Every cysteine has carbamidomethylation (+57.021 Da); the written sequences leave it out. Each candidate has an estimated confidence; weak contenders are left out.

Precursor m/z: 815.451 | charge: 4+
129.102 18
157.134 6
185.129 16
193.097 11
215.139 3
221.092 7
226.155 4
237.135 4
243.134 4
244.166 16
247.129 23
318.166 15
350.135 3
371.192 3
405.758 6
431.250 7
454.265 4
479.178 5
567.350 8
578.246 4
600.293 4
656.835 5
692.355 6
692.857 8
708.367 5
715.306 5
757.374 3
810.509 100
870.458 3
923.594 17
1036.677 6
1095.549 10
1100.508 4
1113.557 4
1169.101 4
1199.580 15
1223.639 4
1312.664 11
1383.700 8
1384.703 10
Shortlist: {"GYEEVHVPALKPKPFGSEEQLLPVEKLPK": 0.90}
PTMs: none; Chemical formula: C152H240N36O43; Calculated mass: 3257.7700 Da; Share of listed intensity explained: 64%; Cleavages seen: 11 of 28; Protein match: U5 small nuclear ribonucleoprotein 200 kDa helicase (SNRNP200, O75643); Taxon: Homo sapiens; Precursor neutral mass: 3257.775 Da
Peak labels:
244.17 y2
810.51 y7
405.76 y7^2+
923.59 y8
1036.68 y9
221.09 b2
350.14 b3
479.18 b4
578.25 b5
715.31 b6
1095.55 b10
1223.64 b11
129.10 y1-18
226.16 y2-18
193.10 a2
157.13 int. AL-28
185.13 int. AL
237.14 int. VH
371.19 int. EQL
454.27 int. PVEK
567.35 int. PVEKL

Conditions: Species of origin: Homo sapiens. Sample conditions: clinical group: histologically normal; time: adult; material: CD8+ T cells; extract: basic reversed-phase peptide fractionation; method: basic reversed-phase fractionation, LTQ Orbitrap Velos; fraction: 13. Peptides were generated by digestion with trypsin. MS/MS fragmentation: HCD.